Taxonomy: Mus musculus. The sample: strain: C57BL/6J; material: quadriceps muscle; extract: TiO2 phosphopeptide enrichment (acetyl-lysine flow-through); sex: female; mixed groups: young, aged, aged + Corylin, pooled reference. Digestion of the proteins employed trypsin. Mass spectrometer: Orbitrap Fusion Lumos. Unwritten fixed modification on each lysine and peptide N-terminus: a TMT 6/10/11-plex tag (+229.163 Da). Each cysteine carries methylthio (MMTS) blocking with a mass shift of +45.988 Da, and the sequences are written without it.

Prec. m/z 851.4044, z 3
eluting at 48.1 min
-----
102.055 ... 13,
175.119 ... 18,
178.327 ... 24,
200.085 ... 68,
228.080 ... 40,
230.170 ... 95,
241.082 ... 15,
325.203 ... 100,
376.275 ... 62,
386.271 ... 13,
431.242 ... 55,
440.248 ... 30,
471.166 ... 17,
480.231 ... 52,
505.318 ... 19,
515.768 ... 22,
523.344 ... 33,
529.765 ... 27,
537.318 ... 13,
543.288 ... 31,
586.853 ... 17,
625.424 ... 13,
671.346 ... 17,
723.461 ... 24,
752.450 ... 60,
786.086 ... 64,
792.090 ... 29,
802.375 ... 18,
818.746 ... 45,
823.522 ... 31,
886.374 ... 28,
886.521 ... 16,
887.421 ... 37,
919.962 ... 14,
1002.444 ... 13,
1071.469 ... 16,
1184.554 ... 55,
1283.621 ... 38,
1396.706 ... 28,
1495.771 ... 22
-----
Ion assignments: {"175.119": "y1", "543.288": "y5", "671.346": "y6", "887.421": "y8", "1002.444": "y9", "386.271": "b1", "480.231": "b6^2", "529.765": "b7^2", "1071.469": "y10-H3PO4", "1184.554": "y11-H3PO4", "1283.621": "y12-H3PO4", "1396.706": "y13-H3PO4", "1495.771": "y14-H3PO4", "325.203": "b4-H3PO4^2", "431.242": "b6-H3PO4^2", "537.318": "b8-H3PO4^2", "586.853": "b9-H3PO4^2", "818.746": "precursor-H3PO4^3", "102.055": "imm. E", "230.170": "intact tag"}
Ranked matches:
1) RPPS[Phospho]PDVIVLS[Phospho]DSEQPSSPR - almost certain
Molecular formula: C100[13C]4H173N28[15N]O41P2 | Calculated mass: 2551.1924 Da